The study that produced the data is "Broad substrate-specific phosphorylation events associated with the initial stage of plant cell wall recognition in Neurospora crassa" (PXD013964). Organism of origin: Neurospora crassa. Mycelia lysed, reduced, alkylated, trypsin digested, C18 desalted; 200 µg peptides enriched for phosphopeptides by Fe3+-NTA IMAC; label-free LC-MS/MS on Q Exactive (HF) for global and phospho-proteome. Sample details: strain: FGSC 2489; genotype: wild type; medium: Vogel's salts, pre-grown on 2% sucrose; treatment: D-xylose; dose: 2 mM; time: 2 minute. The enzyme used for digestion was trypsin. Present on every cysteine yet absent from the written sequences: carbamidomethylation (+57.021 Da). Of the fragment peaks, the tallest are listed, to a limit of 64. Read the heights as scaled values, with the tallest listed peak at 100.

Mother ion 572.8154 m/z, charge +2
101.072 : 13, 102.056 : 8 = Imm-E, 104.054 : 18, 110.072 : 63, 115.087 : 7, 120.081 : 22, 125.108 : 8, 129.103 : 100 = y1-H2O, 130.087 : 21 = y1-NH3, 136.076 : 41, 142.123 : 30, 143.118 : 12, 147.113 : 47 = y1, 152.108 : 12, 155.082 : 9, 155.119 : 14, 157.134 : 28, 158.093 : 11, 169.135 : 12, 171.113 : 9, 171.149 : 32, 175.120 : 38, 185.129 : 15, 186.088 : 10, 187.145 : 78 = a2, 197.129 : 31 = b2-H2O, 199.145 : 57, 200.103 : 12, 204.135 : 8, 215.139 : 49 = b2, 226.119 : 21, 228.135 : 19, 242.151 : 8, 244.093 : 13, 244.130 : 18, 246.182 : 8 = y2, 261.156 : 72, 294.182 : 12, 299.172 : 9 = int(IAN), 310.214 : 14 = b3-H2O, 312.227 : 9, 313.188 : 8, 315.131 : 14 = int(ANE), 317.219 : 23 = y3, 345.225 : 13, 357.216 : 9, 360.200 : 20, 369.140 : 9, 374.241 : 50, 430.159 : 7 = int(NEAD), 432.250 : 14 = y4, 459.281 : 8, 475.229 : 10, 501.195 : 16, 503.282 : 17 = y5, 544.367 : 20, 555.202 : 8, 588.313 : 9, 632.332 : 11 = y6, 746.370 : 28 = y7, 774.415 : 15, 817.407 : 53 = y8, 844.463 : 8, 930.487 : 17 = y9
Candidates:
1. LTIANEADAVK (secure, 99%)
Elemental formula: C49H85N13O18
Theoretical neutral mass: 1143.6136 Da
Precursor mass error: +2.4 ppm
Bonds covered: 9 of 10
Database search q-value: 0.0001
Protein match: Elongation factor 3 (NCU07922, Q7S9Z6)
Location: 20-30
Species: Neurospora crassa
Order not shown by the fragments: L1-T2